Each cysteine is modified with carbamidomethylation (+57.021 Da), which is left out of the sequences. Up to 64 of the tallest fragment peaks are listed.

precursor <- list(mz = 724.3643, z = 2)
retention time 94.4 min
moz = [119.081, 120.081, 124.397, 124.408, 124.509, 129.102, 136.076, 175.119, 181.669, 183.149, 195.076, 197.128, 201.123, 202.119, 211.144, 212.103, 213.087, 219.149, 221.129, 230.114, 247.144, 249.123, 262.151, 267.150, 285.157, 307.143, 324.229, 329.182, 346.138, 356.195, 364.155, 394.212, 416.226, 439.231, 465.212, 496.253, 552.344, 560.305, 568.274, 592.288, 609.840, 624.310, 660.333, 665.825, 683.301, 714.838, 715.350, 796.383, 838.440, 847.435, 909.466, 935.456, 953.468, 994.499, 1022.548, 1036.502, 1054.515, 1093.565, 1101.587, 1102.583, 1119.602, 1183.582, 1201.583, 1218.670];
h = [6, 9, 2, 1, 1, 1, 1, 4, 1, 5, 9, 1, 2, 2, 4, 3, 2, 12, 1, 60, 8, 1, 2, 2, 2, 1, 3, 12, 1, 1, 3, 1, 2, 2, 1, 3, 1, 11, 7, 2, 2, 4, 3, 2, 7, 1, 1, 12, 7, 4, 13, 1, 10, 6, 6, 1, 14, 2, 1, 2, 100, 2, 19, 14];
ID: VFFTDLTQAYSR
How sure: 99%
Mods: none | Theoretical neutral mass: 1446.7143 Da | Precursor mass error: -0.2 ppm | Intensity explained: 23% | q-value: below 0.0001 | Protein match: Peptide synthetase MbtE (Peptide synthase) (mbtE, I6Y0L1) | Position in protein: 136-147 | Protein's organism: Mycobacterium tuberculosis
Fragment annotation: 175.12 is y(1), 262.15 is y(2), 496.25 is y(4), 624.31 is y(5), 838.44 is y(7), 953.47 is y(8), 1054.52 is y(9), 1201.58 is y(10), 247.14 is b(2), 394.21 is b(3), 1036.50 is y(9)-H2O, 1183.58 is y(10)-H2O, 665.83 is y(11)-H2O(2+), 935.46 is b(8)-NH3, 219.15 is a(2), 120.08 is F immonium, 136.08 is Y immonium
Looks chimeric with: TQVPLLLDEYTR (2+), giving 230.11 is b(2), 329.18 is b(3), 439.23 is y(3), 568.27 is y(4), 683.30 is y(5), 796.38 is y(6), 909.47 is y(7), 1022.55 is y(8), 1119.60 is y(9), 1218.67 is y(10)

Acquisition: Sample species: Mycobacterium tuberculosis H37Rv. Proteolysis: trypsin. Tandem mass spectra were obtained on Orbitrap Eclipse.